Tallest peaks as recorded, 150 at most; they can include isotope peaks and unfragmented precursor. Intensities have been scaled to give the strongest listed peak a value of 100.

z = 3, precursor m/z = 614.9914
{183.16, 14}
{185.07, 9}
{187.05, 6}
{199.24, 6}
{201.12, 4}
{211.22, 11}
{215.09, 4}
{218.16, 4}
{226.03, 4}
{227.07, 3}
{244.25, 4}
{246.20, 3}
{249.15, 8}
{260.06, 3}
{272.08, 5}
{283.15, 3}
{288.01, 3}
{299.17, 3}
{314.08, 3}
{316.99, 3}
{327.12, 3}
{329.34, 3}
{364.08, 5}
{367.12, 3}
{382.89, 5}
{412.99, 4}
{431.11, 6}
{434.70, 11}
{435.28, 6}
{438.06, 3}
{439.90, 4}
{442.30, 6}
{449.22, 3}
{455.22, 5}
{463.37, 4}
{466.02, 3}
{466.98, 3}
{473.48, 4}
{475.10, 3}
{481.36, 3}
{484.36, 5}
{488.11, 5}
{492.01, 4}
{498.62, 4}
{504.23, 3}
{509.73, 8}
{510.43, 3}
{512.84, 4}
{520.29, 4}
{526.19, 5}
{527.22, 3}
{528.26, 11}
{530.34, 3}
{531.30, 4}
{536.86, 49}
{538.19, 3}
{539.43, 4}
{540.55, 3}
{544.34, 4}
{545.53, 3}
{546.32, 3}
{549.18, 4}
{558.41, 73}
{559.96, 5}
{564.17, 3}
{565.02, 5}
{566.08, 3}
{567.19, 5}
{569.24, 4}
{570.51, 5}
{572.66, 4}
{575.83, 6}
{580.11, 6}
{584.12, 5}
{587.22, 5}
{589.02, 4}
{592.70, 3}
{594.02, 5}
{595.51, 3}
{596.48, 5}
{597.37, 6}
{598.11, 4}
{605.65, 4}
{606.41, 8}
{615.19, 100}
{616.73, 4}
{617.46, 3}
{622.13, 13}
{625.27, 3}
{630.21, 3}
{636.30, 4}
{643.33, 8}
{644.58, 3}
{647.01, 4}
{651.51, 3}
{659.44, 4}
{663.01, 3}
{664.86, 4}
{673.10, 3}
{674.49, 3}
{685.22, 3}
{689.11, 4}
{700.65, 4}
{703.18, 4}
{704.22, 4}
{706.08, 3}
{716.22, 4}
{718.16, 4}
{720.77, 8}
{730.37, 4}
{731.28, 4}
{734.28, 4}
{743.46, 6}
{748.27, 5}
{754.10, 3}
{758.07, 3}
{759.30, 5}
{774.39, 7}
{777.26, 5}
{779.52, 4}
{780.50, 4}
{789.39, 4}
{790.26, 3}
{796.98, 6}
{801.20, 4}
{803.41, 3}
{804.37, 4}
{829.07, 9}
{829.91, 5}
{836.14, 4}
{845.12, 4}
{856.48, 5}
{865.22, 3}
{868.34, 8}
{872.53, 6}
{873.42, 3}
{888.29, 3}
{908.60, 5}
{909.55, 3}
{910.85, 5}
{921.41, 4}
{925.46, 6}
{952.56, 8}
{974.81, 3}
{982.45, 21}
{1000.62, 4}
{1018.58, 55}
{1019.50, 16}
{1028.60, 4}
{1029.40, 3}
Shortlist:
#1 ALSIYEALGGPQDPNVAK, probability 0.99
Mods: none; Monoisotopic mass: 1841.9523 Da; Matched intensity: 14%; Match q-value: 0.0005; Source protein: Kinesin light chain 3 (Klc3, Q91W40); Residues: 359-376; Neutral mass: 1841.952 Da; Order not fixed by the main ion series: A1-L2, I4-L8, P14-V16, A17-K18
Explained peaks:
- b2, 185.07
- y2, 218.16
- b3, 272.08
- y8(2+), 434.70
- y5, 528.26
- b11(2+), 536.86
- y6, 643.33
- y14-H2O(2+), 720.77
- y8, 868.34
- y9, 925.46
- y10, 982.45

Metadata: The origin of the sample is Mus musculus. The sample: material: oncogene-expressing (E1A, HRas G12V) mouse embryonic fibroblasts; genotype: control shRNA (Renilla); medium: DMEM with 10% FBS. The enzyme used for digestion was trypsin. MS/MS on Orbitrap Eclipse, fragmentation by HCD. Fragments were measured at unit resolution, so match them within 0.5 m/z.